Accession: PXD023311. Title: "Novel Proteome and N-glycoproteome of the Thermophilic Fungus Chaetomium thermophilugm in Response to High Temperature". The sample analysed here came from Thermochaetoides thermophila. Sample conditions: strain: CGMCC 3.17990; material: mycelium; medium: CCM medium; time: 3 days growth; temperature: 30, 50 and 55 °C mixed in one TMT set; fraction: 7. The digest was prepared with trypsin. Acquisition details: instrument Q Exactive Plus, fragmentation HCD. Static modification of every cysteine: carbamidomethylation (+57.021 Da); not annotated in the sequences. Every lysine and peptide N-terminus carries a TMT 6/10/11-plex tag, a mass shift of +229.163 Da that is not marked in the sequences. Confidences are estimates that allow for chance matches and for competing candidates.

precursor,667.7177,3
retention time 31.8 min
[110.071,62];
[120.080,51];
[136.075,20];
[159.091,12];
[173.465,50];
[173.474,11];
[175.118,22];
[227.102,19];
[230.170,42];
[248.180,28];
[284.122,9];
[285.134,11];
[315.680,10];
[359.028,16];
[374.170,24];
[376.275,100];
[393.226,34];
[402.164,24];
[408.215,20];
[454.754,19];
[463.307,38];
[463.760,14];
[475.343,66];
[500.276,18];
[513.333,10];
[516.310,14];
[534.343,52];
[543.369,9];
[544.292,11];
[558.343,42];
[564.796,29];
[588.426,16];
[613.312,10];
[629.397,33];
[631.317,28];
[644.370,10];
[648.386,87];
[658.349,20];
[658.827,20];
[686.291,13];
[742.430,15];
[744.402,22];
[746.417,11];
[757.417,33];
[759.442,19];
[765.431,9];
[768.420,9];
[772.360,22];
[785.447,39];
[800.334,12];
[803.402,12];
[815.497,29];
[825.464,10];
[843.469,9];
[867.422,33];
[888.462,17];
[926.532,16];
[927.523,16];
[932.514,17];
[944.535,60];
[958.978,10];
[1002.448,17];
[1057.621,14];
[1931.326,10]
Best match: AGLSPSTTIESVIIIDR 0.99
Theoretical neutral mass: 2000.1357 Da; Mass error: -2.2 ppm; Backbone bonds with an ion: 9 of 16; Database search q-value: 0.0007; Protein: Small conjugating protein ligase-like protein (CTHT_0057760, G0SCM5); Measured neutral mass: 2000.131 Da; Order taken from the database: A1-S4, P5-S6, S11-V12, I14-D16
What each peak is: {"y1": 175.118, "y4": 516.310, "y5": 629.397, "y7": 815.497, "b4": 558.343, "b6": 742.430, "b7": 843.469, "b8": 944.535, "b9": 1057.621, "y8-NH3": 927.523, "y8-H2O(2+)": 463.760, "y14-NH3(2+)": 757.417, "b7-H2O": 825.464, "tag ion": 230.170}
Likely interfering peptide: QNWVMLTEGEYTFR [z=3] - b3 658.349, y6 772.360, b5 888.462, y8 1002.448